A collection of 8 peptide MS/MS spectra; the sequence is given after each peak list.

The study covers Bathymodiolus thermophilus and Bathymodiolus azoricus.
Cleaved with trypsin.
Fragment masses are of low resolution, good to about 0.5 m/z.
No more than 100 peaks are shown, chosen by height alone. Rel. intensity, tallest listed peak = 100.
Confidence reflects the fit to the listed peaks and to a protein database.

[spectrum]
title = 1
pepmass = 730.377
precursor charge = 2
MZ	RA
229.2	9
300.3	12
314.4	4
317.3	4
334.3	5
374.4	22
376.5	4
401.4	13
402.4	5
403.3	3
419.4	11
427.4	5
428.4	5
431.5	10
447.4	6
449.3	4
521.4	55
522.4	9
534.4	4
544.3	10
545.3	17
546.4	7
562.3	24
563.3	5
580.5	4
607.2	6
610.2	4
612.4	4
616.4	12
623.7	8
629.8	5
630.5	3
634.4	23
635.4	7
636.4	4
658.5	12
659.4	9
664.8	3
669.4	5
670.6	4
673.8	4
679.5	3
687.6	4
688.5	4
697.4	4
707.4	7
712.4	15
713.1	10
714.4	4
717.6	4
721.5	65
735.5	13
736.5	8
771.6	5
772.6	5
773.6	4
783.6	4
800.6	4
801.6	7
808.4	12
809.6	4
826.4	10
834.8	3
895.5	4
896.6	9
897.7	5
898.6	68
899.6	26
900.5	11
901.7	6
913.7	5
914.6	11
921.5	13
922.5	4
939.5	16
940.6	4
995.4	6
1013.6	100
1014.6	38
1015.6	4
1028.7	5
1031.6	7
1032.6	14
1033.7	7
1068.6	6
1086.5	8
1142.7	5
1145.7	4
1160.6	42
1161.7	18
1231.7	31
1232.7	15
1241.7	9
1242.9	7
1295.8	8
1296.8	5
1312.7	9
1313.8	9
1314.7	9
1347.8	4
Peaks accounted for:
y3 +GLK 317.3
y4 +G 374.4
y5 +F 521.4
y6 +I 634.4
y7 +T 735.5
y8 +Y 898.6
y9 +D 1013.6
y10 +F 1160.6
y11 +A 1231.7
b2 +LD 229.2
b4 +AF 447.4
b5 +D 562.3
b7 +YT 826.4
b8 +I 939.5
b9 +F 1086.5
b12 +GGL 1313.8
y10-H2O 1142.7
b5-H2O 544.3
b6-H2O 707.4
b7-H2O 808.4
b8-H2O 921.5
b9-H2O 1068.6
a4 419.4
a6 697.4
b3 or y3-NH3 300.3
y11 2+ or y6-H2O 616.4
prec-H2O 2+ 721.5
y5 isotope 522.4
b5 isotope 563.3
y6 isotope 635.4
y7 isotope 736.5
b7-H2O isotope 809.6
y8 isotope 899.6
b8-H2O isotope 922.5
b8 isotope 940.6
y9 isotope 1014.6
y10 isotope 1161.7
y11 isotope 1232.7
b12 isotope 1314.7
Proposed sequence: LDAFDYTIFGGLK (prob. 0.99)
Formula: C70H102N14O20; Stretches of unproven order: L1-D2, G11-L12

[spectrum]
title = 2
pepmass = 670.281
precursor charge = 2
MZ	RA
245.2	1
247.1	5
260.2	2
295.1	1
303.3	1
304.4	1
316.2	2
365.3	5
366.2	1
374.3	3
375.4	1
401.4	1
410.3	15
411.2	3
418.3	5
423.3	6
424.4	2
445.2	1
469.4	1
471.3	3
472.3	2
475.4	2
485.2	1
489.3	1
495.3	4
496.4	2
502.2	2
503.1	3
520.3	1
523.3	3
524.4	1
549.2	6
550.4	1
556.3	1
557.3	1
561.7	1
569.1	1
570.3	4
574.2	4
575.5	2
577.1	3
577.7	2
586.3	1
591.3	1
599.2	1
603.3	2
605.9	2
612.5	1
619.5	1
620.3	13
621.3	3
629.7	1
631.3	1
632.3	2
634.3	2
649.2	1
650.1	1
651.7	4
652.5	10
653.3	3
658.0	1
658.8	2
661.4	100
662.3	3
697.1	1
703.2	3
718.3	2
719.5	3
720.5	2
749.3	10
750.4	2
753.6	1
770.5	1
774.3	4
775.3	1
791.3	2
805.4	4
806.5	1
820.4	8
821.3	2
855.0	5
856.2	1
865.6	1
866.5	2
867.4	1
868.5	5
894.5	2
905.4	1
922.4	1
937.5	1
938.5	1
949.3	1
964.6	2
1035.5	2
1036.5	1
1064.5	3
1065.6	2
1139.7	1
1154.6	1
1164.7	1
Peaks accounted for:
y3 +NER 418.3
y4 +M 549.2
y5 +A 620.3
y6 +E 749.3
y7 +A 820.4
y9 +DE 1064.5
b4-H2O 502.2
b4-NH3 503.1
b5-NH3 574.2
b6-NH3 703.2
b7-NH3 774.3
prec-H2O 2+ 661.4
y4 isotope 550.4
y5 isotope 621.3
y6 isotope 750.4
b7-NH3 isotope 775.3
y7 isotope 821.3
y9 isotope 1065.6
Proposed sequence: QFDEAEAMNER (prob. 0.99)
Formula: C54H82N16O22S; Stretches of unproven order: Q1-F2, D3-E4, N9-R11

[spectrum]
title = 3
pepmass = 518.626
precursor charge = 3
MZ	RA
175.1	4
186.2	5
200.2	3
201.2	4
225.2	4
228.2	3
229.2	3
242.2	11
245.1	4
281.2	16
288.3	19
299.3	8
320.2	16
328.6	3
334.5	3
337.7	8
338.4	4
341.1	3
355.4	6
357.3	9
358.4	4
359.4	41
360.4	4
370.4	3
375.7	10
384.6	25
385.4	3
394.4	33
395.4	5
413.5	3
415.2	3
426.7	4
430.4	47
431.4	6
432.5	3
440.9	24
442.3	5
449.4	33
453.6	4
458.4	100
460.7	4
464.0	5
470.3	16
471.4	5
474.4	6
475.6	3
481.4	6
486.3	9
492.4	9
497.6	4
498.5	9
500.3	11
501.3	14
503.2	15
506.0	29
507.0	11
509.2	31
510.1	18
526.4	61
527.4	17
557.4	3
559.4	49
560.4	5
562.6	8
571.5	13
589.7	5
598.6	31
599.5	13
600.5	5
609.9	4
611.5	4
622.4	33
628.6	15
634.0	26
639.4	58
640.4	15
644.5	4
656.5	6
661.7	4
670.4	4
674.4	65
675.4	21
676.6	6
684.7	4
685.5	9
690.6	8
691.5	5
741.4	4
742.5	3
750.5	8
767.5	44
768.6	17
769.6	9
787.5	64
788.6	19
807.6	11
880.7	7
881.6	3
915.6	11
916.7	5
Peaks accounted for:
y1 +R 175.1
y2 +L 288.3
y3 +A 359.4
y4 +A 430.4
y5 +E 559.4
y6 +D 674.4
y7 +I 787.5
y7 2+ 394.4
y8 +Q 915.6
y8 2+ 458.4
y10 2+ +II 571.5
y11 2+ +N 628.6
b2 +AN 186.2
b3 +I 299.3
b5 +NI 526.4
b6 +I 639.4
b7 +Q 767.5
b7 2+ 384.6
b8 +I 880.7
b8 2+ 440.9
b9 2+ +D 498.5
b11 2+ +EA 598.6
b12 2+ +A 634.0
b13 2+ +L 690.6
y9-H2O 2+ 506.0
b3-H2O 281.2
b6-NH3 622.4
y3 isotope 360.4
y4 isotope 431.4
b5 isotope 527.4
y5 isotope 560.4
b6 isotope 640.4
y6 isotope 675.4
b7 isotope 768.6
y7 isotope 788.6
b8 isotope 881.6
y8 isotope 916.7
Proposed sequence: ANINIIQIDEAALR (prob. 0.99)
Formula: C67H116N20O22; Stretches of unproven order: A1-N2

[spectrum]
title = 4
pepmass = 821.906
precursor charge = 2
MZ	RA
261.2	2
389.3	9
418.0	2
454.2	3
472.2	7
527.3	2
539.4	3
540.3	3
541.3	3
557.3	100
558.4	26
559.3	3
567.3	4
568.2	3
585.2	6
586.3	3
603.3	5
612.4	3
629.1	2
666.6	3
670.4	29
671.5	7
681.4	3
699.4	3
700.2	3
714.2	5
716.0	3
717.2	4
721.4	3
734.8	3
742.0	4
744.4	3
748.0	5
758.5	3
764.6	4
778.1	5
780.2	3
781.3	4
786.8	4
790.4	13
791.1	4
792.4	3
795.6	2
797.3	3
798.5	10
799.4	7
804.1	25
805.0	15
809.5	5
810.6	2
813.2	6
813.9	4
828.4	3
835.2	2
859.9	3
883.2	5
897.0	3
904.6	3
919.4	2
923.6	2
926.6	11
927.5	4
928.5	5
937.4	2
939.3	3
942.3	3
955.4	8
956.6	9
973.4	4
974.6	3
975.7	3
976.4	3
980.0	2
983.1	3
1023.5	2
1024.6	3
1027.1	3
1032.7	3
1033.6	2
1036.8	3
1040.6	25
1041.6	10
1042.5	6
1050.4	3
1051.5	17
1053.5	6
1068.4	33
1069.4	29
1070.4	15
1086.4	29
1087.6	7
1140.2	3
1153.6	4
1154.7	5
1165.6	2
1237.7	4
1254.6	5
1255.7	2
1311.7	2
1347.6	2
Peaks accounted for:
y2 +NK 261.2
y6 557.3
y7 +L 670.4
y8 +Q 798.5
y9 +Q 926.6
y10 +N 1040.6
b6 603.3
b9 +NQQ 973.4
b10 +L 1086.4
b13 +PAG 1311.7
y6-H2O 539.4
b5-H2O 472.2
b6-H2O 585.2
b7-H2O 699.4
b8-NH3 828.4
b9-NH3 956.6
b10-H2O 1068.4
b11-H2O 1165.6
y4 or b4 389.3
y6 isotope 558.4
y7 isotope 671.5
y9 isotope 927.5
y10 isotope 1041.6
b10 isotope 1087.6
Proposed sequence: ESGDTLNQQLPAGANK (prob. 0.99)
Formula: C67H111N21O27; Stretches of unproven order: E1-L6, P11-G13, N15-K16

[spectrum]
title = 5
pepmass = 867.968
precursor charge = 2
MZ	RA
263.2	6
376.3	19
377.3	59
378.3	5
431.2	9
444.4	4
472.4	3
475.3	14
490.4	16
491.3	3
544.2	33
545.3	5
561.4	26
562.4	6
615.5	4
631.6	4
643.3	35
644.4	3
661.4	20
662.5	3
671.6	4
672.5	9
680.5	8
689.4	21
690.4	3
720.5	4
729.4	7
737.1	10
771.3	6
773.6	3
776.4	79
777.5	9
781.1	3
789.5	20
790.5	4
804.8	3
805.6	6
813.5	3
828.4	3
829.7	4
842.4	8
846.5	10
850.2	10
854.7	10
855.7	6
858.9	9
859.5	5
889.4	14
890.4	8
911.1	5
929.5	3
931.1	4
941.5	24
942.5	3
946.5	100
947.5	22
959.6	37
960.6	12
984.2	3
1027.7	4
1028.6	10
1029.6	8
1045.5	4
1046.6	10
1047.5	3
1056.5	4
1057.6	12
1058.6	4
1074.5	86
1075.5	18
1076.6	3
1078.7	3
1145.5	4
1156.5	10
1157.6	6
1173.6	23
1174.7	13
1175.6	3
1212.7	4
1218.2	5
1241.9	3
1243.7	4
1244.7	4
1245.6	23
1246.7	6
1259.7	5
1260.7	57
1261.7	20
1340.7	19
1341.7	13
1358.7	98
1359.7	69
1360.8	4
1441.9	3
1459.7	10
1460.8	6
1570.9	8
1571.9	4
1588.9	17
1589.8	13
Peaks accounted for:
y3 +TEK 377.3
y4 +I 490.4
y5 +A 561.4
y6 +Q 689.4
y7 +S 776.4
y8 +I 889.4
y9 +G 946.5
y10 +Q 1074.5
y11 +V 1173.6
y12 +S 1260.7
y13 2+ +V 680.5
y14 2+ +L 737.1
b2 +DF 263.2
b3 +L 376.3
b4 +V 475.3
b6 +SV 661.4
b7 +Q 789.5
b8 +G 846.5
b9 +I 959.6
b10 +S 1046.6
b12 +QA 1245.6
b13 +I 1358.7
b14 +T 1459.7
b15 +E 1588.9
y4-H2O 472.4
y6-NH3 672.5
y9-NH3 929.5
y10-NH3 1057.6
y12-NH3 1243.7
b5-H2O 544.2
b6-H2O 643.3
b8-H2O 828.4
b9-H2O 941.5
b10-H2O 1028.6
b13-H2O 1340.7
b14-H2O 1441.9
b15-H2O 1570.9
b11-H2O or y11-NH3 1156.5
prec-H2O 2+ 858.9
y3 isotope 378.3
y4 isotope 491.3
b6-H2O isotope 644.4
b6 isotope 662.5
y6 isotope 690.4
y7 isotope 777.5
b7 isotope 790.5
y8 isotope 890.4
y9 isotope 947.5
b9 isotope 960.6
b10 isotope 1047.5
y10-NH3 isotope 1058.6
y10 isotope 1075.5
b12 isotope 1246.7
y12 isotope 1261.7
b14 isotope 1460.8
b15 isotope 1589.8
Proposed sequence: DFLVSVQGISQAITEK (prob. 0.99)
Formula: C77H127N19O26; Stretches of unproven order: D1-F2

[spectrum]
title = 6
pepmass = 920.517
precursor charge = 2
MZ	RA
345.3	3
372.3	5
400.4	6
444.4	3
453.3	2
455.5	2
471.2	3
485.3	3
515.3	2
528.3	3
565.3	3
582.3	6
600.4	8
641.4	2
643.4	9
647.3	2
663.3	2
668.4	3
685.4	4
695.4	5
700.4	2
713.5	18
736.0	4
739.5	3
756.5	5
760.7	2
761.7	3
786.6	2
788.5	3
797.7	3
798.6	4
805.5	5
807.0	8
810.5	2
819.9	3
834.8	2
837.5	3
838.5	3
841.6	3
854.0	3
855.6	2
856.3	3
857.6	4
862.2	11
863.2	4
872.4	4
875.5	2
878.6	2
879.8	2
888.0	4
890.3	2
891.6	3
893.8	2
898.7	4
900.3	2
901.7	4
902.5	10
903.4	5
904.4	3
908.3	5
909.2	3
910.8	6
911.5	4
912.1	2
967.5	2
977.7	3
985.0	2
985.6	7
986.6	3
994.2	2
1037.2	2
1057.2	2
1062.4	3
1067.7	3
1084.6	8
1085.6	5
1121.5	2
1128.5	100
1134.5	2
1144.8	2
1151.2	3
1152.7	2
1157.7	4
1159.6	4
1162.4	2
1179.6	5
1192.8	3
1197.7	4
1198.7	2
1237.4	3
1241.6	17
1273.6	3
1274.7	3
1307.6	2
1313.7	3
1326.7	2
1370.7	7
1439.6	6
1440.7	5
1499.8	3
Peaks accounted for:
y3 +LGR 345.3
y5 +AV 515.3
y8 +LGA 756.5
y9 +T 857.6
y10 +Q 985.6
y15 2+ 713.5
b9 855.6
b12 +QTL 1197.7
b9-H2O 837.5
b9-NH3 838.5
y7 or b7 643.4
b11 or y11 1084.6
y10 isotope 986.6
b12 isotope 1198.7
Proposed sequence: ATIEGGNIVQTLGAAVLGR (prob. 0.95)
Formula: C79H138N24O26; Stretches of unproven order: A1-E4, G5-V9, G13-A14, A15-V16, L17-R19

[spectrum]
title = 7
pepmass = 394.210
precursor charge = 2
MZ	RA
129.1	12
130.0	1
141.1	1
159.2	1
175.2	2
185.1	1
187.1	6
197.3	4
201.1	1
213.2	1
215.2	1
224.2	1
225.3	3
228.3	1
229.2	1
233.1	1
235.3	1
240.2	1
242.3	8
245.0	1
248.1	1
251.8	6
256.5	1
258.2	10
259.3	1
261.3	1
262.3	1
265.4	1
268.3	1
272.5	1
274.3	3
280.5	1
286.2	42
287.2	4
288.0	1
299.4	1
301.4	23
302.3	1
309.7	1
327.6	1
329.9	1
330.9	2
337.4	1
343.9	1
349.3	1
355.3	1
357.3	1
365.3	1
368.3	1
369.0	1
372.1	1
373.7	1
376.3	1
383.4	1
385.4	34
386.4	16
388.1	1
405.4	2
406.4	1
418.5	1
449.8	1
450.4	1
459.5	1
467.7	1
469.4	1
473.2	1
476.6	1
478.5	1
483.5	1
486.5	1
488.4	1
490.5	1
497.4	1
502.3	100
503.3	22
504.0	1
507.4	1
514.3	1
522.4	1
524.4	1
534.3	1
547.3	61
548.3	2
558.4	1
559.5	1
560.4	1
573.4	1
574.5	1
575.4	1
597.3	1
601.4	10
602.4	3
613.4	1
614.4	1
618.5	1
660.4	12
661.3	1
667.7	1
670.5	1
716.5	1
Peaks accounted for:
y2 +VR 274.3
y4 +PM 502.3
y4 2+ 251.8
y5 +V 601.4
y5 2+ 301.4
b2 +AD 187.1
b3 +V 286.2
a3 258.2
prec-H2O 2+ 385.4
y4 isotope 503.3
y5 isotope 602.4
Proposed sequence: ADVPMVR (prob. 0.98)
Formula: C33H58N10O10S; Stretches of unproven order: A1-D2, P4-M5, V6-R7

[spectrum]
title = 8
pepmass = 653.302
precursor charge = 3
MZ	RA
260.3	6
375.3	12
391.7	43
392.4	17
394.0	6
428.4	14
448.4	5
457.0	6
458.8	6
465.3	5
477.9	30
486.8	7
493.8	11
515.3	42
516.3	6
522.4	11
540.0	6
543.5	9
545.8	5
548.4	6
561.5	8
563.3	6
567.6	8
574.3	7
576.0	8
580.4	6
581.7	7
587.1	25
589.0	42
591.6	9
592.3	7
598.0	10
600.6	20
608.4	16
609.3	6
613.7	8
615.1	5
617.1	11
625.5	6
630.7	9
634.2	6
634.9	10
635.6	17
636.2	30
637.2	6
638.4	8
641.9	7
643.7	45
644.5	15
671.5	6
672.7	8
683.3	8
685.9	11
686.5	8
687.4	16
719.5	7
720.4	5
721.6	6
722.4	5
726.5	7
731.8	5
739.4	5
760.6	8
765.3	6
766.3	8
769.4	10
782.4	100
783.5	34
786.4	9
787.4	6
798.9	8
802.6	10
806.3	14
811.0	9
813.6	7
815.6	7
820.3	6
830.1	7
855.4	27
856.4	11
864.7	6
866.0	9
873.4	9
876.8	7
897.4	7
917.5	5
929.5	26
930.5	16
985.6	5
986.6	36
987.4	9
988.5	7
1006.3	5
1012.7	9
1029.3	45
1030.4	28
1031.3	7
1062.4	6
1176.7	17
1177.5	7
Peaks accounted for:
y3 +NNK 375.3
y4 +F 522.4
y6 +PY 782.4
y6 2+ 391.7
y7 +F 929.5
y8 +G 986.6
y8 2+ 493.8
y9 2+ +V 543.5
y10 2+ +S 587.1
b5 574.3
b6 +I 687.4
b7 +V 786.4
b8 +S 873.4
b9 2+ +V 486.8
b10 2+ +G 515.3
b11 +F 1176.7
b11 2+ 589.0
b7-NH3 769.4
b8-H2O 855.4
b8-H2O 2+ 428.4
b9-H2O 2+ 477.9
y6 isotope 783.5
b7 isotope 787.4
b8-H2O isotope 856.4
y7 isotope 930.5
y8 isotope 987.4
b11 isotope 1177.5
Proposed sequence: NDNDDIVSVGFPYFNNK (prob. 0.99)
Formula: C87H124N22O30; Stretches of unproven order: N1-D5, P12-Y13, N15-K17